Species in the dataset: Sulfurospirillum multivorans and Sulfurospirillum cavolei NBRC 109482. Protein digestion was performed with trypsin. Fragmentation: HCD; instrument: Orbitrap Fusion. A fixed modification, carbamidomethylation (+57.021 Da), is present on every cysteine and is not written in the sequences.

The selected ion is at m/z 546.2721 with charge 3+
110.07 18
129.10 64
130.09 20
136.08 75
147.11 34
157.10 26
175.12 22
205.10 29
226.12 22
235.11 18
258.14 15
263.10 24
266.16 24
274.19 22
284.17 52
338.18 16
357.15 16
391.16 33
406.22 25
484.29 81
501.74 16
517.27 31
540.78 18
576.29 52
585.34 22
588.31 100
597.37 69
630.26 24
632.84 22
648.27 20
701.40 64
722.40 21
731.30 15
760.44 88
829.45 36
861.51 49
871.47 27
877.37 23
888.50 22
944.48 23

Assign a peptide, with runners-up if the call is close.
1. DKDGMTTQYISLHK - confident

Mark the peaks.
110.07  immonium H
129.10  y1-H2O+
130.09  y1-NH3+
136.08  immonium Y
147.11  y1+
226.12  b2-H2O+
266.16  y2-H2O+
284.17  y2+
338.18  int(SLH)
484.29  y4+
597.37  y5+
630.26  b6-H2O+
648.27  b6+
731.30  b7-H2O+
760.44  y6+
871.47  y7-NH3+
877.37  b8+
888.50  y7+

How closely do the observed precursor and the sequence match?
The m/z should be 546.2715 in theory, so the error is +1.1 ppm.

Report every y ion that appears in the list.
y1, y2, y4, y5, y6 and y7.

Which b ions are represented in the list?
b6 and b8.